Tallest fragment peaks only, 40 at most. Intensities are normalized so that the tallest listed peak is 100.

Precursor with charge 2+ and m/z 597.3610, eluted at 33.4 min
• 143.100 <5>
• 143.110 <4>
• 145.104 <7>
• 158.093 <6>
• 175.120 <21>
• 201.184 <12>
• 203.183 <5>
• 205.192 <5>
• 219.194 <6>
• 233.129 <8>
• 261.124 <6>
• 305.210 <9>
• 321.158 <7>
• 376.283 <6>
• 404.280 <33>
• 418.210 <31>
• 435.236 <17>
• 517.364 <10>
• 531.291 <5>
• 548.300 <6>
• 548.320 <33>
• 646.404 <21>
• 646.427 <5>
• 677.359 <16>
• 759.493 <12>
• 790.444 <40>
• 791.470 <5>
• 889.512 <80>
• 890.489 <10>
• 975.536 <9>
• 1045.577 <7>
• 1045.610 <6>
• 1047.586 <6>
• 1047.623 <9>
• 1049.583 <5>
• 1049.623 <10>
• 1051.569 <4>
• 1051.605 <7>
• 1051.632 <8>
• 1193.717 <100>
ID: (itraq8)-VLELPYR, 0.99
Modified residues: an iTRAQ 8-plex tag on the N-terminus | Bond coverage: 5 of 6 | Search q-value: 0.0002 | Source protein: Serpin domain-containing protein (SERPINB1, A0ABI7ZJH1) | Protein positions: 292-298 | Precursor neutral mass: 1192.707 Da | Stretches of unproven order: P5-Y6
Identified fragments: 158.093: y_1-NH3; 175.120: y_1; 233.129: int. PY-CO; 261.124: int. PY; 305.210: intact tag; 321.158: y_2-NH3; 376.283: a_1; 404.280: b_1; 418.210: y_3-NH3; 435.236: y_3; 517.364: b_2; 531.291: y_4-NH3; 548.320: y_4; 646.404: b_3; 677.359: y_5; 759.493: b_4; 790.444: y_6; 1193.717: parent

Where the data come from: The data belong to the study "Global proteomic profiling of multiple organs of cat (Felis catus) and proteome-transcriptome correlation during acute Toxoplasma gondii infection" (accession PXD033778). The material is from Felis catus. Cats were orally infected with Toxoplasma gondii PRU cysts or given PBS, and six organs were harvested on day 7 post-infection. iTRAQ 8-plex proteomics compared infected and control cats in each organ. Sample details: time: 7 days post-infection. Enzymatic digestion was performed using trypsin. The data come from TripleTOF 5600.